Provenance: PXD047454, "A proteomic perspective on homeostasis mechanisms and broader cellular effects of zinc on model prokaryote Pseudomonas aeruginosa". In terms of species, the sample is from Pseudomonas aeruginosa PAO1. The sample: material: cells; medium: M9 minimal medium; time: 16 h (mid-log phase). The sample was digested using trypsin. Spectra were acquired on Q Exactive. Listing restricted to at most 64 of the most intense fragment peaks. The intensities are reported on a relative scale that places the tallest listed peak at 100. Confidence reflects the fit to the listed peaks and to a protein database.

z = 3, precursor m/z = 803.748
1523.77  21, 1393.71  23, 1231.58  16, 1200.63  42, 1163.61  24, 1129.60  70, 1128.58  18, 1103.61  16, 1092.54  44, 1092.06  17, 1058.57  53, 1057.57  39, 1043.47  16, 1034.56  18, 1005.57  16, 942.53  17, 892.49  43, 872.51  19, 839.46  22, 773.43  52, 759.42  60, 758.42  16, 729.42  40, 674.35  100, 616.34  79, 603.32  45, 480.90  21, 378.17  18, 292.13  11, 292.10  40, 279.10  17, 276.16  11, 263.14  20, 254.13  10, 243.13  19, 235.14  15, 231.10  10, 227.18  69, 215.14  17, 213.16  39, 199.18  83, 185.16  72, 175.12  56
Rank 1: YDVLPDRIETGTYLVAAAATGGR (prob. 90%); or ILVESC(cam)TDIDKELYLGAVVDR as its M+1 isotope (prob. 5%)
More than one sequence is compatible with the scan.
Modifications: none | Theoretical neutral mass: 2408.2336 Da | From protein: UDP-N-acetylglucosamine 1-carboxyvinyltransferase (murA, Q9HVW7) | Protein positions: 229-251 | Measured neutral mass: 2408.222 Da | Residues whose order the peaks leave open: Y1-D2, L4-L14, A17-G22
Identified fragments for the leading candidate:
- y8, 674.35
- y1, 175.12
- y9, 773.43
- y7, 603.32
- y21-NH3²⁺, 1057.57
- b3, 378.17
- b2, 279.10